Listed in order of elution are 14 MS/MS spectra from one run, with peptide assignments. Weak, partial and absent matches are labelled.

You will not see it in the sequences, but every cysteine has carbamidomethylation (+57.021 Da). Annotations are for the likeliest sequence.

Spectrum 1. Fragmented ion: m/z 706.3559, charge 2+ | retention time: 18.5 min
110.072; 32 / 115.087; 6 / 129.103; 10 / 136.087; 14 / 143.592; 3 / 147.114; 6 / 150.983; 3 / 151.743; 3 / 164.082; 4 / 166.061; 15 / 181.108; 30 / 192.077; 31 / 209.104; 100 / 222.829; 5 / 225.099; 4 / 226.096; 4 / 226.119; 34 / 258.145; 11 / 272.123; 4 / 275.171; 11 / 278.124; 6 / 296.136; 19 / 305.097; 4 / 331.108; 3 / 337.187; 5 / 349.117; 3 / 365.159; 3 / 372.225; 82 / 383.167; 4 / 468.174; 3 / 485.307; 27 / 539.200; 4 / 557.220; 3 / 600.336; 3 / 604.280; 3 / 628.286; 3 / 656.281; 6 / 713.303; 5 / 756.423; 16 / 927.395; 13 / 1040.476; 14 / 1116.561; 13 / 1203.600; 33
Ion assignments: nothing assigned
Possible peptides: no confident match

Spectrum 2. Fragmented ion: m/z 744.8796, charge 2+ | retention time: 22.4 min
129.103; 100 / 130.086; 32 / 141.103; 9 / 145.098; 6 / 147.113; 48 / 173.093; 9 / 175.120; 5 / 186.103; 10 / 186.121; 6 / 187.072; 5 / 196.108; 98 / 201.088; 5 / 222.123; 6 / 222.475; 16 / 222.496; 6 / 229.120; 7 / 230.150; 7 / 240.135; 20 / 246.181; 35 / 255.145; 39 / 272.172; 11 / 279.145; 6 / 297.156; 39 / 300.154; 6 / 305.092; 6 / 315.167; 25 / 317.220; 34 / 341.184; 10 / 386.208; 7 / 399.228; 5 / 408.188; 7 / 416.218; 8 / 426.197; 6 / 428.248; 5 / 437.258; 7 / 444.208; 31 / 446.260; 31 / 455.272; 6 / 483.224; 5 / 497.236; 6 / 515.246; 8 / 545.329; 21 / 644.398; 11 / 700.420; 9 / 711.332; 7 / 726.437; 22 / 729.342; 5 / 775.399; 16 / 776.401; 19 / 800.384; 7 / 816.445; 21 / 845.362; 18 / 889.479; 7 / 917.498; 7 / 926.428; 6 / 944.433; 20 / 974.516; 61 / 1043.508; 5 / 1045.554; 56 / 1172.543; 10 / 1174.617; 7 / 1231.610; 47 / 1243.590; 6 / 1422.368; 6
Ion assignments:
y1: 147.113
y2: 246.181
y3: 317.220
y4: 446.260
y5: 545.329
y6: 644.398
y8: 816.445
y9: 917.498
y10: 974.516
y11: 1045.554
y13: 1231.610
b3: 315.167
b4: 444.208
b5: 515.246
b9: 845.362
b10: 944.433
b11: 1043.508
b12: 1172.543
b13: 1243.590
y1-H2O: 129.103
y1-NH3: 130.086
y4-H2O: 428.248
b2-H2O: 240.135
b3-H2O: 297.156
b4-H2O: 426.197
b5-H2O: 497.236
b10-H2O: 926.428
a2: 230.150
int. EA-CO: 173.093
int. GE: 187.072
int. EA: 201.088
int. VE: 229.120
int. VEA: 300.154
Possible peptides:
1) [+27.9949]-TKGEAGTGDVVEAVK 85%
2) other 15%
PTMs: formylation on the N-terminus
Taxon: Sordaria macrospora

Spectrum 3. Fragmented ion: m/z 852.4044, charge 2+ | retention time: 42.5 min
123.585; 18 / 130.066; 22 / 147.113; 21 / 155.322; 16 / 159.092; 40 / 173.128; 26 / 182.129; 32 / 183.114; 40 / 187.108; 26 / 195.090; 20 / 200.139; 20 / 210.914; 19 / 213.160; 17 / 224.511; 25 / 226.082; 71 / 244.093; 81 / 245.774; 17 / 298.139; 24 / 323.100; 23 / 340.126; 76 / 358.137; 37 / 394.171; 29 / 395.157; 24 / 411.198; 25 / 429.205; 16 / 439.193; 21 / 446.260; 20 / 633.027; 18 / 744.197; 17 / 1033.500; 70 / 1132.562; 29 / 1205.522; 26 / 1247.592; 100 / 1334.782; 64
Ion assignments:
y1: 147.113
y4: 446.260
y9: 1033.500
y10: 1132.562
y11: 1247.592
b2: 244.093
b3: 358.137
y2-H2O: 200.139
b2-H2O: 226.082
b3-H2O: 340.126
b4-H2O: 439.193
Possible peptides:
1) ENNVDVELTS[+27.9949]EDLAK 65%
2) ENNVDVELT[+27.9949]SEDLAK 25%

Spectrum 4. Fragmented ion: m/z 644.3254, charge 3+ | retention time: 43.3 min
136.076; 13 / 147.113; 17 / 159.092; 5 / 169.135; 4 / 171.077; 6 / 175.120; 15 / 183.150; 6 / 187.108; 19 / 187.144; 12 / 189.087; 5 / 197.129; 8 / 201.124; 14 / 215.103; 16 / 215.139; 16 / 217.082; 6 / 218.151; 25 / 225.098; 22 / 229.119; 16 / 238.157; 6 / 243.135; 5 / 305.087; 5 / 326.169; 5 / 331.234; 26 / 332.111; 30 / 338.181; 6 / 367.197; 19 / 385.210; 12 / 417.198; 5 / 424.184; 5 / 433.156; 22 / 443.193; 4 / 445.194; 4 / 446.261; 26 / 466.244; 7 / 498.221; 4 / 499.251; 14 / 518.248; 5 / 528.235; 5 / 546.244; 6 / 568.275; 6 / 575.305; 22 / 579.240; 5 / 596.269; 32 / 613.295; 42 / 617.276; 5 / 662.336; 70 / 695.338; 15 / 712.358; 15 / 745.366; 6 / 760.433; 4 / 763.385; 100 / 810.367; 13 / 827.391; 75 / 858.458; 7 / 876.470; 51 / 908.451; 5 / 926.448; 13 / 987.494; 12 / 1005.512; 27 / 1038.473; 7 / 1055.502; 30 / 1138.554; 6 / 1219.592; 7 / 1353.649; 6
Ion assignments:
y1: 147.113
y2: 218.151
y3: 331.234
y4: 446.261
y5: 575.305
y6: 662.336
y7: 763.385
y8: 876.470
y9: 1005.512
b3: 385.210
b4: 499.251
b5: 613.295
b6: 712.358
b7: 827.391
b9: 1055.502
y2-NH3: 201.124
y8-H2O: 858.458
y9-H2O: 987.494
b2-H2O: 238.157
b3-H2O: 367.197
b5-NH3: 596.269
b6-NH3: 695.338
b7-NH3: 810.367
b8-H2O: 908.451
b9-NH3: 1038.473
int. TS-H2O: 171.077
int. VD-CO: 187.108
int. LT-CO: 187.144
int. TS: 189.087
int. LT-H2O: 197.129
int. VD: 215.103
int. LT: 215.139
int. SE: 217.082
int. VE: 229.119
int. EL: 243.135
int. SED: 332.111
int. TSED: 433.156
int. SEDL: 445.194
Possible peptides:
1) [+27.9949]-VKENNVDVELTSEDLAK 90%
PTMs: formylation on the N-terminus

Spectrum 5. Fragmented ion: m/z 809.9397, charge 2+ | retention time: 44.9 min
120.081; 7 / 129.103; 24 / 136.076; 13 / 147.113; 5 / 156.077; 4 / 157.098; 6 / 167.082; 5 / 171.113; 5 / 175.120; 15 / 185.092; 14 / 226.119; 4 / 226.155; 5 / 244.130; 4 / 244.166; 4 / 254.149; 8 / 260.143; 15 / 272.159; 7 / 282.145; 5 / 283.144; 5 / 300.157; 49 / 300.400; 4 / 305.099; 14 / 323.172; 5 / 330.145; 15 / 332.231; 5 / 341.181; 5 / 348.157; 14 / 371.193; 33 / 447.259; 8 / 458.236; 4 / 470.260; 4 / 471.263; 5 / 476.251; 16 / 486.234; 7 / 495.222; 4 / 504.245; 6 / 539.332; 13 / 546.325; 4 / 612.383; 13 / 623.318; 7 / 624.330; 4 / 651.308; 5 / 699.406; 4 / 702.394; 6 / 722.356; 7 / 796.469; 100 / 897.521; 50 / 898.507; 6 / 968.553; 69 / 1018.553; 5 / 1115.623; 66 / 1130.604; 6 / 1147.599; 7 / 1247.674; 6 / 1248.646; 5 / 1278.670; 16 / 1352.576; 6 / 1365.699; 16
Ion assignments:
y1: 175.120
y5: 612.383
y6: 699.406
y7: 796.469
y8: 897.521
y9: 968.553
y10: 1115.623
y11: 1278.670
y12: 1365.699
b2: 254.149
b3: 341.181
b4: 504.245
b5: 651.308
b6: 722.356
b3-H2O: 323.172
b4-H2O: 486.234
a1: 129.103
a2: 226.155
a4: 476.251
a5: 623.318
int. PS-CO: 157.098
int. PS-H2O: 167.082
int. PS: 185.092
int. PQ: 226.119
int. PSP: 282.145
int. PSY-H2O: 330.145
int. PSY: 348.157
int. PSYF: 495.222
Imm-F: 120.081
Imm-Y: 136.076
Possible peptides:
1) K[+27.9949]PSYFATPSPQLVR 55%
2) [+27.9949]-KPSYFATPSPQLVR 30%
3) other 15%
Taxon: Sordaria macrospora

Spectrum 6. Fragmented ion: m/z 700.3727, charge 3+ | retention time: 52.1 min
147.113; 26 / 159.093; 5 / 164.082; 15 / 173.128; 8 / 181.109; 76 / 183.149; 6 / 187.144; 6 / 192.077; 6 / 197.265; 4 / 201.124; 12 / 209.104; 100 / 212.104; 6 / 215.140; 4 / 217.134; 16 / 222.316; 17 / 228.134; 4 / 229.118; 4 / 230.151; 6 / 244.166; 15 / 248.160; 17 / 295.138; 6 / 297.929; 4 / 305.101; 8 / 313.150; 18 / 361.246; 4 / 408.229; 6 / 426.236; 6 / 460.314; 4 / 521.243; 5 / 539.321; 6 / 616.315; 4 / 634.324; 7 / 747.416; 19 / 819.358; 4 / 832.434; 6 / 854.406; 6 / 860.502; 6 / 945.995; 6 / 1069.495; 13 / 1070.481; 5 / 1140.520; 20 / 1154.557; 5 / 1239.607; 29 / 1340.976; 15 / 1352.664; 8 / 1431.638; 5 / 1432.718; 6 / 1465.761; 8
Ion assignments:
y1: 147.113
y2: 248.160
y3: 361.246
y4: 460.314
y7: 854.406
y9: 1069.495
y10: 1140.520
y11: 1239.607
y12: 1352.664
y13: 1465.761
y17^2+: 945.995
b2: 209.104
b5: 521.243
b6: 634.324
b7: 747.416
b8: 860.502
y2-H2O: 230.151
b6-H2O: 616.315
a2: 181.109
int. TI-CO: 187.144
int. PN: 212.104
int. TI: 215.140
int. PNT-H2O: 295.138
int. PNT: 313.150
int. PNTI: 426.236
int. PNTIL: 539.321
Possible peptides:
1) HAPNTILIVATNPCDVLTK plus a sodium ion in place of a proton (+21.982 Da), site not determined 90%
Taxon: Sordaria macrospora

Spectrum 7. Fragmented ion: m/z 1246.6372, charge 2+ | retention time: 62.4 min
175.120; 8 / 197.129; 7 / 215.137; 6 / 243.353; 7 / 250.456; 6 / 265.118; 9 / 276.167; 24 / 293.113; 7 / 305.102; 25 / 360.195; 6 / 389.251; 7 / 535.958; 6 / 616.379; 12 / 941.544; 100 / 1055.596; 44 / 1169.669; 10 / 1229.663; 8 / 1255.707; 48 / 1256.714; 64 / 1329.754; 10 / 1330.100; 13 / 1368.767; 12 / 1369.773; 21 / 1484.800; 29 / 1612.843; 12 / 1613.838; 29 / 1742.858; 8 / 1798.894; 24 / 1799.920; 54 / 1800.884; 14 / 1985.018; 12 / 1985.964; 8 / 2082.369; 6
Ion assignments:
y1: 175.120
y2: 276.167
y3: 389.251
y5: 616.379
y8: 941.544
y9: 1055.596
y11: 1255.707
y12: 1368.767
y14: 1612.843
y16: 1798.894
b2: 215.137
b2-H2O: 197.129
b3-H2O: 360.195
int. TY: 265.118
int. YE: 293.113
y11 isotope: 1256.714
y12 isotope: 1369.773
y14 isotope: 1613.838
Possible peptides:
1) ITYEGQGEEDISLNPEVNLITR picked at isotope +2 60%
2) ITYEGQGEEDISLN[+0.9840]PEVNLITR picked at isotope +1 35%
Taxon: Sordaria macrospora

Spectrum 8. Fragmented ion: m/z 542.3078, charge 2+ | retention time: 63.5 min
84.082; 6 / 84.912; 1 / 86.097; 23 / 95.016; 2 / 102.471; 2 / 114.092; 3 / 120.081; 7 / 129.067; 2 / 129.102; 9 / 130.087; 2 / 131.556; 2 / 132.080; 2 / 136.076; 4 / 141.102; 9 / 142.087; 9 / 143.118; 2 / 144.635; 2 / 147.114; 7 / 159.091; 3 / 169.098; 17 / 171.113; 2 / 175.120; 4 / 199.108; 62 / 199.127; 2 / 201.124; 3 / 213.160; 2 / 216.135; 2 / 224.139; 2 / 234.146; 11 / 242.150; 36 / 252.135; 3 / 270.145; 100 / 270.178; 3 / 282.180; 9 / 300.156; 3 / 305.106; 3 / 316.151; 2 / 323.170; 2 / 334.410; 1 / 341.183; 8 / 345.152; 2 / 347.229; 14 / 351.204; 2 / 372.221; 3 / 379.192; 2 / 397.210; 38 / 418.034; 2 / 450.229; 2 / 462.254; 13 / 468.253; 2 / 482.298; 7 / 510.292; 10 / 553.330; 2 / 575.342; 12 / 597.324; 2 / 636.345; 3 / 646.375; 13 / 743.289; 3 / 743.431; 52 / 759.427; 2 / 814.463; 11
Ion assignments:
y1: 147.114
y2: 234.146
y3: 347.229
y4: 462.254
y5: 575.342
y6: 646.375
y7: 743.431
y7^2+: 372.221
y8: 814.463
b1: 142.087
b2: 199.108
b3: 270.145
b4: 341.183
y1-H2O: 129.102
y1-NH3: 130.087
y2-H2O: 216.135
b3-H2O: 252.135
b4-H2O: 323.170
a1: 114.092
a2: 171.113
a3: 242.150
int. GA: 129.067
int. AP-CO: 141.102
int. AP: 169.098
int. LS: 201.124
int. PAL: 282.180
int. ALD: 300.156
int. DLS: 316.151
int. PALD: 397.210
int. PALDL: 510.292
int. PALDLS: 597.324
Imm-K-NH3: 84.082
Imm-L/I: 86.097
Possible peptides:
1) [+27.9949]-LGAAPALDLSK 85%
2) other 15%
PTMs: formylation on the N-terminus
Taxon: Sordaria macrospora

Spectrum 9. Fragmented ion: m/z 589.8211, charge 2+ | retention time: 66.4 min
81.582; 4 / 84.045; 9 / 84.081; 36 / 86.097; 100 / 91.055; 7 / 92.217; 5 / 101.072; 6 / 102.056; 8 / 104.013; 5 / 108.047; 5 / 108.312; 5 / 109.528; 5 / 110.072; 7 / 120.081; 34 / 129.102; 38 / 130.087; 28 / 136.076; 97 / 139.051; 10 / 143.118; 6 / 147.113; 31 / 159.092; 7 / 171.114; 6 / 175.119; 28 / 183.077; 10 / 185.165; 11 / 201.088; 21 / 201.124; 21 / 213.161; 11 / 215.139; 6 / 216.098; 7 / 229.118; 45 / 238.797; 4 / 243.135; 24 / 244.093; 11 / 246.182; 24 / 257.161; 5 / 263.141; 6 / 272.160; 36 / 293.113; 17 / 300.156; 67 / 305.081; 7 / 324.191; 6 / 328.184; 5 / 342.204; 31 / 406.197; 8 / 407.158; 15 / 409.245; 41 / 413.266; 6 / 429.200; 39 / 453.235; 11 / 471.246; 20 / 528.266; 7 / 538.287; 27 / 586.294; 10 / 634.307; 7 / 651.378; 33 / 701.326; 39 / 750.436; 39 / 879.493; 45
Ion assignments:
y1: 147.113
y2: 246.182
y3: 409.245
y4: 538.287
y5: 651.378
y6: 750.436
y7: 879.493
b2: 201.088
b3: 300.156
b4: 429.200
b5: 528.266
y1-H2O: 129.102
y1-NH3: 130.087
b2-H2O: 183.077
a1: 102.056
a3: 272.160
int. AV-CO: 143.118
int. AV: 171.114
int. VI-CO: 185.165
int. VE-CO: 201.124
int. VI: 213.161
int. IE-CO: 215.139
int. VE: 229.118
int. IE: 243.135
int. YV: 263.141
int. EY: 293.113
int. EVI-H2O: 324.191
int. EVI: 342.204
int. IEY: 406.197
int. EVIE: 471.246
Imm-E-H2O: 84.045
Imm-K-NH3: 84.081
Imm-L/I: 86.097
Imm-Y: 136.076
Possible peptides:
1) [+27.9949]-TAVEVIEYVK 90%
PTMs: formylation on the N-terminus
Taxon: Sordaria macrospora

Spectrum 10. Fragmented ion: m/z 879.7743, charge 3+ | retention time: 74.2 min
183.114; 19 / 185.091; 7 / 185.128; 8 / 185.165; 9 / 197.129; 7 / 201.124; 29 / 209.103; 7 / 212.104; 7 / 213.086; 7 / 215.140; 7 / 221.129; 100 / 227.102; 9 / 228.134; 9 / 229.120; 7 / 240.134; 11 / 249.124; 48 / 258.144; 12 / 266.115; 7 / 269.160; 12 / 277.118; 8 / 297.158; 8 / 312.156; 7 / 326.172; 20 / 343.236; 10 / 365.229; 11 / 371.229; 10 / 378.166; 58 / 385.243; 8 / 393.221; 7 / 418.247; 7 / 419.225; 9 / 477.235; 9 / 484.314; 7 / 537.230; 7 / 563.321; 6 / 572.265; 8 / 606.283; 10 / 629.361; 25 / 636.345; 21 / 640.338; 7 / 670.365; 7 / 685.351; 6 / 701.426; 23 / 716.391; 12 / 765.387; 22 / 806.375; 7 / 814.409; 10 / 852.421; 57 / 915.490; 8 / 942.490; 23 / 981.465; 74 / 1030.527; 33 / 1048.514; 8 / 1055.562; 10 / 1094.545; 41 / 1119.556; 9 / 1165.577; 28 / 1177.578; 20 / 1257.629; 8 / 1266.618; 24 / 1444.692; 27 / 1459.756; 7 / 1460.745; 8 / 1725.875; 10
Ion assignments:
y4: 419.225
y6: 629.361
y7: 716.391
y9: 915.490
y10: 1030.527
y11: 1177.578
b6: 606.283
b14: 1460.745
y5-NH3^2+: 258.144
Possible peptides:
1) QGGVTYPDLITTDVFDAQSPLNTGK 85%
2) other 15%
PTMs: none

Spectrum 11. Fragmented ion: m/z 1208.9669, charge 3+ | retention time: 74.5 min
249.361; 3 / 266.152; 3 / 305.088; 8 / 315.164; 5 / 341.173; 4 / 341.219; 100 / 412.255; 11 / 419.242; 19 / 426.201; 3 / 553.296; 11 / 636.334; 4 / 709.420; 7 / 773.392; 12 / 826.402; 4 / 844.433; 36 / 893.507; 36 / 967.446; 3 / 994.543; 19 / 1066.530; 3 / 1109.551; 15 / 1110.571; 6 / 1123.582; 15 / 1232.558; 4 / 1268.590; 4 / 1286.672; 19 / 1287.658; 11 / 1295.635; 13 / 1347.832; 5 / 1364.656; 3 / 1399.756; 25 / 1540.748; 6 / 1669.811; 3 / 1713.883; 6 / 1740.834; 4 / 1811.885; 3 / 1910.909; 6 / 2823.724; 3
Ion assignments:
y3: 341.219
y4: 412.255
y7: 709.420
y9: 893.507
y10: 994.543
y11: 1123.582
y12: 1286.672
y13: 1399.756
y16: 1713.883
b4: 419.242
b8: 773.392
b9: 844.433
b13: 1295.635
b16: 1540.748
b17: 1669.811
b18: 1740.834
b19: 1811.885
b20: 1910.909
y11-H2O^2+: 553.296
b14-H2O: 1364.656
b17-H2O^2+: 826.402
int. APP: 266.152
int. SNI: 315.164
int. PAADA: 426.201
Possible peptides:
1) HAPLPAADAPPAWSSAQ[+0.9840]AAVSNILYETPSPSLAPPK picked at isotope +1 60%
2) HAPLPAADAPPAWSSAQAAVSNILYETPSPSLAPPK picked at isotope +2 30%
Taxon: Sordaria macrospora

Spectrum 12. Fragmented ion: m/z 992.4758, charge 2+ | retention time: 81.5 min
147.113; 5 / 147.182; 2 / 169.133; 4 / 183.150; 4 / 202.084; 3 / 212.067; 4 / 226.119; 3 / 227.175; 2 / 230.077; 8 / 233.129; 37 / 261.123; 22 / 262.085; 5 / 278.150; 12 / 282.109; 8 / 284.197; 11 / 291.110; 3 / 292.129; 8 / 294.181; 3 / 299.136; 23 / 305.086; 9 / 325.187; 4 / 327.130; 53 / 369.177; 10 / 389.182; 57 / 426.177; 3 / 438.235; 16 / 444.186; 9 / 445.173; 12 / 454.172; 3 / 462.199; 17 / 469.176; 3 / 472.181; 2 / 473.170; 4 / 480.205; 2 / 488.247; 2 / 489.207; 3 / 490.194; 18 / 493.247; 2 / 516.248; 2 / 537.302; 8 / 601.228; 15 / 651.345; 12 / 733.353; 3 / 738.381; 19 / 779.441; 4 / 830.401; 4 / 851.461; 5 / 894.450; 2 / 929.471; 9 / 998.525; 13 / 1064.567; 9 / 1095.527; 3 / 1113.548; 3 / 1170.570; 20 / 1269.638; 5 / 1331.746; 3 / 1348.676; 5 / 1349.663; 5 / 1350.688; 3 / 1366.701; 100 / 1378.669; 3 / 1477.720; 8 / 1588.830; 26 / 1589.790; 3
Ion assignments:
y1: 147.113
y2: 294.181
y4: 438.235
y5: 537.302
y6: 651.345
y7: 738.381
y8: 851.461
y9: 998.525
y10: 1113.548
y11: 1170.570
y12: 1269.638
y13: 1366.701
b2: 230.077
b3: 327.130
b4: 490.194
y13-H2O: 1348.676
y13-NH3: 1349.663
y14-NH3: 1477.720
b2-H2O: 212.067
b4-H2O: 472.181
b4-NH3: 473.170
b5-NH3: 601.228
a2: 202.084
a3: 299.136
a4: 462.199
int. QP: 226.119
int. PY-CO: 233.129
int. PY: 261.123
int. YQ: 292.129
int. QPV: 325.187
int. PVGD: 369.177
int. PYQ: 389.182
int. YQPV: 488.247
int. PVGDF: 516.248
Possible peptides:
1) [+27.9949]-SNPYQPVGDFLSNVGSFK 85%
2) other 15%
PTMs: formylation on the N-terminus
Taxon: Sordaria macrospora

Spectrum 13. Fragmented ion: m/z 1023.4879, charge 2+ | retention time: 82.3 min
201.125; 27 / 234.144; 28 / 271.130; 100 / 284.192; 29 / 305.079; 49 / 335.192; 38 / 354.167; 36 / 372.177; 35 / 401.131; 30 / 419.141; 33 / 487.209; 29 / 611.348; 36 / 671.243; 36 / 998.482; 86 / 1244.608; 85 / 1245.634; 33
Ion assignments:
y2: 234.144
y3: 335.192
y5: 611.348
y8: 998.482
b2: 271.130
b3: 372.177
b4: 487.209
b3-H2O: 354.167
b6-H2O: 671.243
int. TDSD: 419.141
Possible peptides:
1) [+27.9949]-EITDSDIFVNCIYLTSK 40%
2) other 60%

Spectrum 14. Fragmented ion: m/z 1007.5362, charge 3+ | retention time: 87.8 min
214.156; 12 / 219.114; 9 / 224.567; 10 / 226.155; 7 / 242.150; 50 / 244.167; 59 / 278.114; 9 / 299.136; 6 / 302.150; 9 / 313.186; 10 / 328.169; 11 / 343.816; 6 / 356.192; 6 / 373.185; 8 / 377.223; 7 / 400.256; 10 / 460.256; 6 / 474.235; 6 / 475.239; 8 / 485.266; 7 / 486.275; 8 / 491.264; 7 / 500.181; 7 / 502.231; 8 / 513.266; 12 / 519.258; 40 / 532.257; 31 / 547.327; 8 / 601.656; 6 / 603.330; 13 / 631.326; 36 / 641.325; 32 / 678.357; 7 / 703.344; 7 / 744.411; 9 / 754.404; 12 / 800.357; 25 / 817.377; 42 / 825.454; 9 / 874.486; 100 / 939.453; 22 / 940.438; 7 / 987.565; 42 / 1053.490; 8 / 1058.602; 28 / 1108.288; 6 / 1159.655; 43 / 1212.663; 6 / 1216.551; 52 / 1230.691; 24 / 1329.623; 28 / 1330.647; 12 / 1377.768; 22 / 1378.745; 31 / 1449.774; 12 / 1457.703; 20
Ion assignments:
y2: 244.167
y4: 400.256
y5: 547.327
y6: 678.357
y8: 874.486
y9: 987.565
y10: 1058.602
y11: 1159.655
y12: 1230.691
y13: 1377.768
b3: 242.150
b5: 519.258
b7: 703.344
b8: 817.377
b13: 1216.551
b14: 1329.623
b15: 1457.703
y2-H2O: 226.155
y12-H2O: 1212.663
b5-NH3: 502.231
b8-NH3: 800.357
a3: 214.156
a5: 491.264
int. AF: 219.114
int. YN: 278.114
int. NPS: 299.136
int. AIQ: 313.186
int. PVM: 328.169
int. QIAF: 460.256
int. PVMF: 475.239
int. PSSGAI: 513.266
int. PVMFG: 532.257
int. PVMFGV: 631.326
Possible peptides:
1) AGLYNPSNPSSGAIQIAFATALPVMFGVPK picked at isotope +2 99%
PTMs: none
Taxon: Sordaria macrospora

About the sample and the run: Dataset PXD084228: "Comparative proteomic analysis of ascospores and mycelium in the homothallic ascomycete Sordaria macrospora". Derived from Sordaria macrospora. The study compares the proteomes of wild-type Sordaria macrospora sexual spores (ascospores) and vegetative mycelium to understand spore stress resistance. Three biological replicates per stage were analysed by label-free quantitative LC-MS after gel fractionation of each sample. Conditions of this sample: genotype: wild type; medium: SWG medium. The peptides result from digestion with trypsin. MS2 spectra: HCD, acquired on Q Exactive HF.